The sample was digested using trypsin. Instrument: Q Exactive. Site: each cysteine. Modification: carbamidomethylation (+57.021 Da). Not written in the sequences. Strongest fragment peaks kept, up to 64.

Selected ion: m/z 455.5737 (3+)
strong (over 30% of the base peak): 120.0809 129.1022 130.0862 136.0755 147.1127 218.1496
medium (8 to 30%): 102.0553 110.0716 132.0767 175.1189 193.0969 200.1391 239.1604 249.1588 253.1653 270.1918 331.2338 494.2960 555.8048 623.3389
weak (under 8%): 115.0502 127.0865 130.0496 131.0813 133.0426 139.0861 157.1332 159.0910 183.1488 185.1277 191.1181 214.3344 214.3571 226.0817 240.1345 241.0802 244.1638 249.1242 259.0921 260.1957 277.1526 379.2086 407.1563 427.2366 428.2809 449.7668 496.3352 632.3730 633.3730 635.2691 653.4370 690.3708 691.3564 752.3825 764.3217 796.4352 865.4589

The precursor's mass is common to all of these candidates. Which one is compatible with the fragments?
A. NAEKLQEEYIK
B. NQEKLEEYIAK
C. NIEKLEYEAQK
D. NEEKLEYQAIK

Answer: B
b and y ions matched: 2 for A, 7 for B, 1 for C and 3 for D.

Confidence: confident
What each peak is: 147.1127: y1, 218.1496: y2, 331.2338: y3, 494.2960: y4, 623.3389: y5, 752.3825: y6, 865.4589: y7, 129.1022: y1-18, 130.0862: y1-17, 200.1391: y2-18, 226.0817: b2-17, 102.0553: imm E, 136.0755: imm Y